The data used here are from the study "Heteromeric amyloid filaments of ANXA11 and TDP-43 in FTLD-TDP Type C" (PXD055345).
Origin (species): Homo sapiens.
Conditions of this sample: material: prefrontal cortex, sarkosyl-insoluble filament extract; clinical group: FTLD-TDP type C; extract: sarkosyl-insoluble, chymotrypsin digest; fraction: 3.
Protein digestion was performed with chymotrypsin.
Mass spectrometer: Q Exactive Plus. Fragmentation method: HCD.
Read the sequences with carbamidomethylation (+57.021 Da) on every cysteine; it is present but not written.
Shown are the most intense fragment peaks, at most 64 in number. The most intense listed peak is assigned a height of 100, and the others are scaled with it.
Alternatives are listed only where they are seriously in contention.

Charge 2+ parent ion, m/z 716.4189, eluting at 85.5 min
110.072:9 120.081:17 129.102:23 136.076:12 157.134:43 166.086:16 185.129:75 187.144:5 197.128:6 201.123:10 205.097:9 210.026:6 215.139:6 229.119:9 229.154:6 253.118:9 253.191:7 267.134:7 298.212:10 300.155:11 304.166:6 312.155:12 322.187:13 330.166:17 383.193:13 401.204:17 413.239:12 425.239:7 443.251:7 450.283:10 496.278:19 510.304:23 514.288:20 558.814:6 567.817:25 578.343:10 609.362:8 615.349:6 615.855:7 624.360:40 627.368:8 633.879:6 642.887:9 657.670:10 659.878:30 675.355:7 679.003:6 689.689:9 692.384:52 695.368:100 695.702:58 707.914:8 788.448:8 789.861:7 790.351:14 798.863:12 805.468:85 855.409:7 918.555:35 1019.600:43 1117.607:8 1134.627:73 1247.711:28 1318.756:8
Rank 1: IAIDTIINQKRF - 0.99
Elemental formula: C65H110N18O18
Precursor error: -0.9 ppm
Cleavages seen: 11 of 11
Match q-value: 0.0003
Protein: ATP synthase F(1) complex subunit alpha, mitochondrial (ATP5F1A, P25705)
Species: Homo sapiens
Precursor neutral mass: 1430.823 Da
Residues the ladder does not order: none
Ions assigned: y6 = 805.468 | b2 = 185.129 | y9 = 1134.627 | y5 = 692.384 | y8 = 1019.600 | a2 = 157.134 | y10^2 = 624.360 | y7 = 918.555 | y11^2 = 659.878 | y10 = 1247.711 | y9^2 = 567.817 | y8^2 = 510.304 | b5 = 514.288 | b5-18 = 496.278 | int IDT = 330.166 | immonium F = 120.081 | int AIDT = 401.204 | y1 = 166.086 | y2 = 322.187 | int IDT-18 = 312.155 | b4 = 413.239 | int AID = 300.155 | y3 = 450.283 | int ID-28 = 201.123 | b3 = 298.212 | y4 = 578.343 | int ID = 229.119 | y9-17 = 1117.607 | b6-18 = 609.362 | b6 = 627.368 | y6-17 = 788.448 | y11 = 1318.756 | int IDTI = 443.251 | y5-17 = 675.355 | y10-18^2 13C = 615.855 | int TI = 215.139 | int TI-18 = 197.128 | y10-18^2 = 615.349 | y9-18^2 = 558.814 | b11^2 = 633.879 | int TI-28 = 187.144